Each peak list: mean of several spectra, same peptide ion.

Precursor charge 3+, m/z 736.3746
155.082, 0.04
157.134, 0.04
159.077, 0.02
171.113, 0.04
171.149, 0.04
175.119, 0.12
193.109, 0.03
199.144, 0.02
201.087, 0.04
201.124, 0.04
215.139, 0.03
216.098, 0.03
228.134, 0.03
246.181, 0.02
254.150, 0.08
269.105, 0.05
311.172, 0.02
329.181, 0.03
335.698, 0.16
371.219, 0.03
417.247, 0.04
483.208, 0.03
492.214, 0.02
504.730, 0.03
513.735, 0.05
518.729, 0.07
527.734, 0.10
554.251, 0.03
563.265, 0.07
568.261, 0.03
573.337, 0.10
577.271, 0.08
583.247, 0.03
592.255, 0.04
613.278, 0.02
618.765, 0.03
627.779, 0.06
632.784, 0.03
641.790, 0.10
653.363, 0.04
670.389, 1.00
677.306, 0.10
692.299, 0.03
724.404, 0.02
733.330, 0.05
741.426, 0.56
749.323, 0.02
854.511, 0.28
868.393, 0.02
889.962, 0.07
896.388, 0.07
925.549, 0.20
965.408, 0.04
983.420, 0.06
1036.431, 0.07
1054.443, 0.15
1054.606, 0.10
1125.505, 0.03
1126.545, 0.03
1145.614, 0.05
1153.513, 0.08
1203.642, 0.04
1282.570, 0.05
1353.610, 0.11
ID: GPLDH(cam)DGFSAVEAIAPGVIER 75%; else GPLD(cam)HDGFSAVEAIAPGVIER 10%; else GPLDHD(cam)GFSAVEAIAPGVIER 5%
Same sequence; the site is what is uncertain.
Species: Escherichia coli
Peak assignments for the first candidate: 670.389 [y6], 741.426 [y7], 854.511 [y8], 925.549 [y9], 335.698 [y6++], 175.119 [y1], 1353.610 [b13], 573.337 [y5], 527.734 [b10++], 677.306 [b13++], 641.790 [b12++], 577.271 [b5], 254.150 [int. PGV], 518.729 [b10-H2O++], 896.388 [b8], 983.420 [b9], 1282.570 [b12], 155.082 [b2], 171.113 [int. AV], 201.087 [int. EA], 965.408 [b9-H2O], 653.363 [y6-NH3], 417.247 [y3], 632.784 [b12-H2O++], 483.208 [b9-H2O++], 692.299 [b6], 371.219 [y7++], 568.261 [b11-H2O++], 159.077 [int. SA], 724.404 [y7-NH3], 749.323 [b7], 492.214 [b9++], 868.393 [a8]

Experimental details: The biological source of the sample is Escherichia coli. These are HCD spectra.